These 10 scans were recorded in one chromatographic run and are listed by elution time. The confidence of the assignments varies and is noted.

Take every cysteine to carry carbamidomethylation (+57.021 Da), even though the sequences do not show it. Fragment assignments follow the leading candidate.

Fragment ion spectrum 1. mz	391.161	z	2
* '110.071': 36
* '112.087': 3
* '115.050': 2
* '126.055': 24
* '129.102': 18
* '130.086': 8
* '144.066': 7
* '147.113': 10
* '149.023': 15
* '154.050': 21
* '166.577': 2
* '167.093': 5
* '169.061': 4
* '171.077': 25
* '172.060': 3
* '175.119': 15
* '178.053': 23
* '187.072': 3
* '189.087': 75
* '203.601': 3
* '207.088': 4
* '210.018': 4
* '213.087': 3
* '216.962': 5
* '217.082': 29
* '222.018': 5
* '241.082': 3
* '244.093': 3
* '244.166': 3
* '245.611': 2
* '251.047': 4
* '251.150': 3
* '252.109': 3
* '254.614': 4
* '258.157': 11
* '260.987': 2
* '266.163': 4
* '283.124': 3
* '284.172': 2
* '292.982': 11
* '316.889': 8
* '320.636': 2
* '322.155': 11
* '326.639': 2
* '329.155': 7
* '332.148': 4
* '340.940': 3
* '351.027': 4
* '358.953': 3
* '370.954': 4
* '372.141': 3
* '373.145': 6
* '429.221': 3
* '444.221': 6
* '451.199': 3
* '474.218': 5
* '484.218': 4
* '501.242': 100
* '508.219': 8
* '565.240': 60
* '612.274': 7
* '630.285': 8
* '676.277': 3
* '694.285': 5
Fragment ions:
ion	m/z
imm(R-NH3)	112.087
y1	175.119
a2	189.087
b2	217.082
internal EGG	244.093
y4-H2O 2+	245.611
y4 2+	254.614
y2-CH4SO	258.157
y5 2+	283.124
y2	322.155
y4-CH4SO	444.221
y3	451.199
y5-CH4SO	501.242
y4	508.219
y5	565.240
y6-CH4SO	630.285
y6-H2O	676.277
y6	694.285
Best candidate: SEGGEM[+15.9949]R
Estimated confidence: strong
Other contenders: none found
Molecular formula: C28H48N10O14S
Monoisotopic mass: 780.3072 Da
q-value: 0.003

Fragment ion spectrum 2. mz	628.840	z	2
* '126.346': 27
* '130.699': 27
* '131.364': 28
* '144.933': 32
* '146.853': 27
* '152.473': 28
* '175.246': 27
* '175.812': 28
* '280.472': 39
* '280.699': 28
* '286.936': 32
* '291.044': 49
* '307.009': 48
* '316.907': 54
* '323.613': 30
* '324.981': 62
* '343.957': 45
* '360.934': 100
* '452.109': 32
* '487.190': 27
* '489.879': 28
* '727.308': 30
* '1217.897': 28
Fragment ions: nothing assigned
Best candidate: unknown

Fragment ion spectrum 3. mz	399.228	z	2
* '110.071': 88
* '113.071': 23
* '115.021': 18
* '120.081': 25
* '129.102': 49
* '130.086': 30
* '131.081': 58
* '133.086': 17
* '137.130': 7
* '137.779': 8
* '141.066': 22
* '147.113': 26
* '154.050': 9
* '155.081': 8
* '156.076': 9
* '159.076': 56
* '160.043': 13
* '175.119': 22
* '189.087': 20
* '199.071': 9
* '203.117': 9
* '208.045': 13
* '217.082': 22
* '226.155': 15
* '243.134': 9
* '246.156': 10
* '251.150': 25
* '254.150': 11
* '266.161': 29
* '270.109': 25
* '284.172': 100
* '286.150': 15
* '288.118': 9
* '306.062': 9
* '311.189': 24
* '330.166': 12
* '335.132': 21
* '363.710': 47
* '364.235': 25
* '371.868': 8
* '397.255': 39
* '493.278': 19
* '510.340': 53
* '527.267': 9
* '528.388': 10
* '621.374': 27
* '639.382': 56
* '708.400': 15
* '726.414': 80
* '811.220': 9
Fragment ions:
ion	m/z
imm(H)	110.071
y1-H2O	129.102
y1-NH3	130.086
a2	131.081
b2-H2O	141.066
y1	147.113
b2	159.076
internal SE-CO	189.087
internal SE-H2O	199.071
internal SE	217.082
internal EL	243.134
internal LH	251.150
y2-H2O	266.161
b3-H2O	270.109
y2	284.172
b3	288.118
y5-H2O 2+	311.189
internal SEL	330.166
y6 2+	363.710
internal LLH	364.235
y3	397.255
internal ELLH	493.278
y4	510.340
y5-H2O	621.374
y5	639.382
y6-H2O	708.400
y6	726.414
Best candidate: ASELLHK
Estimated confidence: strong
Other contenders: none found
Molecular formula: C35H60N10O11
Monoisotopic mass: 796.4443 Da
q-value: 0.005

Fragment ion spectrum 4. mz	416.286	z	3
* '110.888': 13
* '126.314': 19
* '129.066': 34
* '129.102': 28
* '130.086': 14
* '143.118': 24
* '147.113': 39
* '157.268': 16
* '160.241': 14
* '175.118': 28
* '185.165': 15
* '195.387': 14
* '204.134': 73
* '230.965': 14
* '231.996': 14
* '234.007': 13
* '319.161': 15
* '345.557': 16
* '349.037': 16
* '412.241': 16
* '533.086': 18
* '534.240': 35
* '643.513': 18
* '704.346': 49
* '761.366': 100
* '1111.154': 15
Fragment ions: nothing assigned
Best candidate: none found

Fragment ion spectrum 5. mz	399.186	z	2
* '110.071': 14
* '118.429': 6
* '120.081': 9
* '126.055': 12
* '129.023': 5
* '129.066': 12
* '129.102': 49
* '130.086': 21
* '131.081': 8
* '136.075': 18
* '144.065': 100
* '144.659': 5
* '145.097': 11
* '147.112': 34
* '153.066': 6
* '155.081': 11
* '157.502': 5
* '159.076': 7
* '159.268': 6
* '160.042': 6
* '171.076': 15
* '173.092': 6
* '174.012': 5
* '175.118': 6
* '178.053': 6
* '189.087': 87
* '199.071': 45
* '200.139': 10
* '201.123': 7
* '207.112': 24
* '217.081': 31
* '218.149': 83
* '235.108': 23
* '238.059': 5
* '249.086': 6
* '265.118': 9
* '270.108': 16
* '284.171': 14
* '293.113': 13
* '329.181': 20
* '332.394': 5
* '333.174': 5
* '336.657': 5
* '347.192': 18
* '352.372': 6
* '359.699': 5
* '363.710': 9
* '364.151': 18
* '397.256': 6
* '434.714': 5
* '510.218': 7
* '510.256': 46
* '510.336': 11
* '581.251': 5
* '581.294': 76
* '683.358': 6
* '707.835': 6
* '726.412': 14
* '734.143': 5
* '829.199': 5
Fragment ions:
ion	m/z
y1-H2O	129.102
y1-NH3	130.086
imm(Y)	136.075
internal TA-CO	145.097
y1	147.112
internal TA-H2O	155.081
internal TA	173.092
a2	189.087
b2-H2O	199.071
y2-H2O	200.139
y2-NH3	201.123
internal AY-CO	207.112
b2	217.081
y2	218.149
internal AY	235.108
internal YE-CO	265.118
b3-H2O	270.108
internal YE	293.113
y3-H2O	329.181
y3	347.192
internal AYE	364.151
y4	510.256
y5	581.294
Best candidate: DTAYEAK
Estimated confidence: strong
Other contenders: none found
Molecular formula: C34H52N8O14
Monoisotopic mass: 796.3603 Da
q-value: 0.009

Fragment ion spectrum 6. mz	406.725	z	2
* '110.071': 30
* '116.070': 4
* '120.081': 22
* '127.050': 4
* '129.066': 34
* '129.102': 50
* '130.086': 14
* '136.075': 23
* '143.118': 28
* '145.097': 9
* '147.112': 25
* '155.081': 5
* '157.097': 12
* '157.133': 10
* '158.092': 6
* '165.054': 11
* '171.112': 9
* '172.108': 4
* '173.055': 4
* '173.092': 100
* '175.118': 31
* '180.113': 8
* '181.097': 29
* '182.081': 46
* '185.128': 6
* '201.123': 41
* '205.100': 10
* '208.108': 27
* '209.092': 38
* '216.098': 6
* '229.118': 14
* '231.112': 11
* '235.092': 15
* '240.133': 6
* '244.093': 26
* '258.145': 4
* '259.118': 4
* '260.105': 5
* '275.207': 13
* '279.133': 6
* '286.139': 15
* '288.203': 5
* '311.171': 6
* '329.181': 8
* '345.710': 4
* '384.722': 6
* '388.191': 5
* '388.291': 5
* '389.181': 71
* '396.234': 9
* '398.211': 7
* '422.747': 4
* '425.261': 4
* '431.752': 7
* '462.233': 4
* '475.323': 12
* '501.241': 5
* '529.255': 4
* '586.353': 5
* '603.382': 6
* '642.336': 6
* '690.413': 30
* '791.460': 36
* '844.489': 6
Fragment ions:
ion	m/z
imm(H)	110.071
y1-H2O	129.102
y1-NH3	130.086
a2	143.118
y1	147.112
b2	171.112
y4	398.211
y5	529.255
y6	642.336
Best candidate: GLLMHGGK
Estimated confidence: moderate
Other contenders: none found

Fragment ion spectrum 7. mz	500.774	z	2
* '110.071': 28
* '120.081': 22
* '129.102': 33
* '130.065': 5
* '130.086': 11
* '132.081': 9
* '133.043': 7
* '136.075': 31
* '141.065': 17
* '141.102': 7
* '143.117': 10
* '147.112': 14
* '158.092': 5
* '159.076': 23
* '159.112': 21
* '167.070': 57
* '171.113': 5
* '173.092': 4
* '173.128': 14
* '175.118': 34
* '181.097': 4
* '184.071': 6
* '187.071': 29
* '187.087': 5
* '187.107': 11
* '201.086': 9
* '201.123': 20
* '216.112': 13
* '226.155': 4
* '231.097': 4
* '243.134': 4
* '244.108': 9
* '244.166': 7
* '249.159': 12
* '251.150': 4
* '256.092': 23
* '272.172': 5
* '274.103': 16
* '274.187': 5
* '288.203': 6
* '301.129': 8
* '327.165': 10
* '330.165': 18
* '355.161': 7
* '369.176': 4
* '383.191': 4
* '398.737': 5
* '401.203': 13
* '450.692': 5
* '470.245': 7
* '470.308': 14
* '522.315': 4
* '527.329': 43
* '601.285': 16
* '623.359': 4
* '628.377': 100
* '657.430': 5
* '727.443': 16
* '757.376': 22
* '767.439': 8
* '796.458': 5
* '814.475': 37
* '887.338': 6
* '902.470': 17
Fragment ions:
ion	m/z
y1-NH3	158.092
a2	159.076
y1	175.118
b2	187.071
b3-H2O	256.092
b3	274.103
y2	274.187
b4-H2O	355.161
y8-H2O 2+	398.737
y4	470.308
y5	527.329
y6	628.377
y7	727.443
y8	814.475
Best candidate: GESVTGPVVR
Estimated confidence: very strong
Other contenders: none found
Molecular formula: C42H73N13O15
Monoisotopic mass: 999.5349 Da
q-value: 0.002

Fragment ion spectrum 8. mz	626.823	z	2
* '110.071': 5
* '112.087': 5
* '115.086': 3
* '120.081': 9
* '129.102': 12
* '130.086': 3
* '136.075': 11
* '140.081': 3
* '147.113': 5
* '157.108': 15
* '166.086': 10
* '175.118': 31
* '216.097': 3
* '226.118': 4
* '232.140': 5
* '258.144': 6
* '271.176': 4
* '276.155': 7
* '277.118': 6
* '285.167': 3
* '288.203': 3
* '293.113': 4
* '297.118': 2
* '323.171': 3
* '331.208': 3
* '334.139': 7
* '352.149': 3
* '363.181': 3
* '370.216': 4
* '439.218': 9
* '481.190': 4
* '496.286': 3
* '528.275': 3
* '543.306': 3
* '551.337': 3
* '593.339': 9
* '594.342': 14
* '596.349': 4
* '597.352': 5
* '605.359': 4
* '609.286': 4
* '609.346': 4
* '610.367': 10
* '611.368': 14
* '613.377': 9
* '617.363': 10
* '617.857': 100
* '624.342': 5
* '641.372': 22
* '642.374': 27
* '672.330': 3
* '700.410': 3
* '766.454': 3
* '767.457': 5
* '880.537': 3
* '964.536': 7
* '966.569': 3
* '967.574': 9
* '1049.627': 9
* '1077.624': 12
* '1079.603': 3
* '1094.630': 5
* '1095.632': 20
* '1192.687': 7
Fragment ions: nothing assigned
Best candidate: no peptide assigned

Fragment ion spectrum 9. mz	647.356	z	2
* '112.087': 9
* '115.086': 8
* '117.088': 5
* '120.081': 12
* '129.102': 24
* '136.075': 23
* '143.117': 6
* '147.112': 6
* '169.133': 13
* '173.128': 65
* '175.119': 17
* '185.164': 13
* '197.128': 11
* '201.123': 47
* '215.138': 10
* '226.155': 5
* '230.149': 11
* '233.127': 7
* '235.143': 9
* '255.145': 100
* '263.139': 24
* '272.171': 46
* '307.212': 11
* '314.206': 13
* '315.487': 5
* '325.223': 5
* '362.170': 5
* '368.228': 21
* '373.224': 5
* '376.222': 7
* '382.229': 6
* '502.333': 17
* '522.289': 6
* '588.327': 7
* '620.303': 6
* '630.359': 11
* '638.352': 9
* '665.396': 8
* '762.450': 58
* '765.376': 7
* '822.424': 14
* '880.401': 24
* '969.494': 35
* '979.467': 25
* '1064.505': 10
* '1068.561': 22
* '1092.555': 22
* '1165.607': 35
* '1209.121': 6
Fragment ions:
ion	m/z
imm(R-NH3)	112.087
imm(F)	120.081
y1	175.119
b2	226.155
b3-H2O	307.212
b3	325.223
y4	588.327
parent-H2O 2+	638.352
y6	822.424
y7	969.494
y8	1068.561
y9	1165.607
Best candidate: KPVFSFWLNR
Estimated confidence: strong
Other contenders: none found
Molecular formula: C64H92N16O13
Monoisotopic mass: 1292.7030 Da
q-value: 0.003

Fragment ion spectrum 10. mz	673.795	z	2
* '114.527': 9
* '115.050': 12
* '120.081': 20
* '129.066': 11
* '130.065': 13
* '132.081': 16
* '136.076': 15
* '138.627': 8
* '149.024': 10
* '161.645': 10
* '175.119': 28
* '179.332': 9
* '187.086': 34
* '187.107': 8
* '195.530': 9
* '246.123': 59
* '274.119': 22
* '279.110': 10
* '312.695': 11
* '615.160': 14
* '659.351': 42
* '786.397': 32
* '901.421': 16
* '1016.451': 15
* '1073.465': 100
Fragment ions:
ion	m/z
imm(F)	120.081
imm(Y)	136.076
y1	175.119
a2	246.123
b2	274.119
y6	786.397
y7	901.421
y8	1016.451
y9	1073.465
Best candidate: SWGDDGYFMIR
Estimated confidence: strong
Other contenders: none found
Molecular formula: C61H83N15O18S
Monoisotopic mass: 1345.5761 Da
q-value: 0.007

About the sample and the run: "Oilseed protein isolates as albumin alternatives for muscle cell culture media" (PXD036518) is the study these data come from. Sample details: organism: Brassica napus; material: rapeseed protein isolate; extract: alkaline extraction, acid precipitation, soluble at pH 7.2, ultrafiltration 3 kDa. Protein digestion was performed with trypsin. Run on Orbitrap Exploris 480, fragmented with HCD.